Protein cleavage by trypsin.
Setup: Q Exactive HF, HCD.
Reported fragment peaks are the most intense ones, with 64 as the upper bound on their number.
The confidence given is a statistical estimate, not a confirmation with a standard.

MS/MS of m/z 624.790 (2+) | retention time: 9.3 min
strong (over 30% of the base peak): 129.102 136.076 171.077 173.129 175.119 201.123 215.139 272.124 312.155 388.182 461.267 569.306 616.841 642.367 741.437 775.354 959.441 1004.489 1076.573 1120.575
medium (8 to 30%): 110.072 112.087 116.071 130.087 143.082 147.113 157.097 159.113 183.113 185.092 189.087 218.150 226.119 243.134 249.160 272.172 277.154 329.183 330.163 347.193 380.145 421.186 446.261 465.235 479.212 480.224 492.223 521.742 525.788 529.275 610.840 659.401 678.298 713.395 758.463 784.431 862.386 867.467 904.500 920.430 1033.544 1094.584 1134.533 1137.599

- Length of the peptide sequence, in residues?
  11 residues.

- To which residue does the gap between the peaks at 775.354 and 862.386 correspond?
  Here the gap is 87.032, a match for serine (S) with its residue mass of 87.032.

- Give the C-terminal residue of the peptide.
  Lysine (K).

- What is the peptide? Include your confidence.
  - STTPSPWAC[Carbamidomethyl]NK (confidence 0.99)

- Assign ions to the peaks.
  y1-H2O (129.102); y1-NH3 (130.087); y1 (147.113); b2-H2O (171.077); b2 (189.087); b3-H2O (272.124); y6^2 (388.182); y3 (421.186); y8^2 (480.224); y4 (492.223); y9-H2O^2 (521.742); y5 (678.298); y6 (775.354); y7 (862.386); y8 (959.441)

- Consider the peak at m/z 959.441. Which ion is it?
  m/z 959.441 = y8; the last 8 residues (PSPWACNK), charge 1+.

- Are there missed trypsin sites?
  None.

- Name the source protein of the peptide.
  Peptidase A1 domain-containing protein (LOC104583891, I1IFX1), residues 171 to 181.

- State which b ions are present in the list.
  b2.